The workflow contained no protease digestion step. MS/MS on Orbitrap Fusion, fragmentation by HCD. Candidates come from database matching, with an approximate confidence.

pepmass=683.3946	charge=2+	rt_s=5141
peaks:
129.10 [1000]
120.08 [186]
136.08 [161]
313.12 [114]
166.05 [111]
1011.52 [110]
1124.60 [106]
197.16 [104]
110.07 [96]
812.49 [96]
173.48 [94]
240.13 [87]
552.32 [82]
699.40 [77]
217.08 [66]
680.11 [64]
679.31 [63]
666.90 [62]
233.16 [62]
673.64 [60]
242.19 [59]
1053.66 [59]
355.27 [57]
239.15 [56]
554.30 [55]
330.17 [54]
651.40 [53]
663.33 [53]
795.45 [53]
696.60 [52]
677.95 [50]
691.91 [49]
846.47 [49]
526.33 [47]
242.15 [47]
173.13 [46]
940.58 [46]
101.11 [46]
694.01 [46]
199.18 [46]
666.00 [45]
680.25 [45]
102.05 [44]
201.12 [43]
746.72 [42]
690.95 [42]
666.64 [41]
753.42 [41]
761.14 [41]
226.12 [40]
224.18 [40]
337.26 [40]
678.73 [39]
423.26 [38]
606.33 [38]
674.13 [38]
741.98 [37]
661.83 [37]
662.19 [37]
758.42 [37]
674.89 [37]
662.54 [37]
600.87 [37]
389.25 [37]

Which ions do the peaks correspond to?
166.05 (y1 +M[Oxidation]), 313.12 (y2 +F), 554.30 (y4 +KL), 1011.52 (y8), 1124.60 (y9 +I), 242.19 (b2 +KL), 355.27 (b3 +I), 812.49 (b7), 940.58 (b8 +K), 1053.66 (b9 +L), 600.87 (b10++ +F), 224.18 (b2-H2O), 337.26 (b3-H2O), 101.11 (a1), 651.40 (parent-CH4SO++), 330.17 (internal ISE), 389.25 (internal KLF), 102.05 (Imm-E), 120.08 (Imm-F)

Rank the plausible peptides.
KLISELQKLFM[Oxidation]
Posterior probability: 0.98

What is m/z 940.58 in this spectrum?
Identity of m/z 940.58: b8 - the first 8 residues (KLISELQK), charge 1+.

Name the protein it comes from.
Telomere-associated protein RIF1 (RIF1, Q5UIP0), residues 232 to 242.